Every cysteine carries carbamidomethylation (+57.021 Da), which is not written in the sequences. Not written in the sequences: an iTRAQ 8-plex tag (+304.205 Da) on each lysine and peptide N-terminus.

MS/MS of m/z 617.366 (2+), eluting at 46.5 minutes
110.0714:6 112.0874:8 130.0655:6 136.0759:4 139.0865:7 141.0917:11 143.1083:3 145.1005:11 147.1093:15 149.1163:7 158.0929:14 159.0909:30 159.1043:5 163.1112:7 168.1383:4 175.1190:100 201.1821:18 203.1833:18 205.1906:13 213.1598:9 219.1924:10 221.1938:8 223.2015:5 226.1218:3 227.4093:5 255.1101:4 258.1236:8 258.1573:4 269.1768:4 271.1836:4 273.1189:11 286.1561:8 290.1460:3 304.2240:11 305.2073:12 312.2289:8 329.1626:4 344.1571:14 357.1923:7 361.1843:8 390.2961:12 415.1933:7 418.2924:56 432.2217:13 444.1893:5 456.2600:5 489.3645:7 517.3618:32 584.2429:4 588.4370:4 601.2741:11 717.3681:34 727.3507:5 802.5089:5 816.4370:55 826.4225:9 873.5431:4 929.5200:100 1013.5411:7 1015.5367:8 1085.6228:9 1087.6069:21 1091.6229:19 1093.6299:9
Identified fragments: y1 +R at 175.1190; y2 +D at 290.1460; y3 +A at 361.1843; y4 +A at 432.2217; y6 +VW at 717.3681; y7 +V at 816.4370; b1 +L at 418.2924; b2 +V at 517.3618; b4 +VW at 802.5089; b5 +A at 873.5431; y1-17 at 158.0929; y2-17 at 273.1189; y3-17 at 344.1571; y4-17 at 415.1933; y5-17 at 601.2741; a1 at 390.2961; a2 at 489.3645; a3 at 588.4370; int(WA) at 258.1236; int(VW) at 286.1561; int(WAA) at 329.1626; int(VWA) at 357.1923; int(WAAD) at 444.1893; int(VVWA) at 456.2600; imm. R-17 at 112.0874; imm. W at 159.0909
Top candidate: LVVWAADR
Confidence: 0.99
Mods: only the fixed ones | Share of listed intensity explained: 53% | Bonds covered: 6 of 7 | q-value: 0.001 | Observed mass: 1232.717 Da

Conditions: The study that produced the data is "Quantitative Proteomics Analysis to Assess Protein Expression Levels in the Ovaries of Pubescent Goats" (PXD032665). Species of origin: Capra hircus. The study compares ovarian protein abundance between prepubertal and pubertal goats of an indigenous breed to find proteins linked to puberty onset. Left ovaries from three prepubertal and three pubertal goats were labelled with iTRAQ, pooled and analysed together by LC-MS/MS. Sample details: strain: Anhui white goat; material: ovary; itraq mix: prepubertal and pubertal ovaries. Protease: trypsin. These spectra were measured on Q Exactive HF.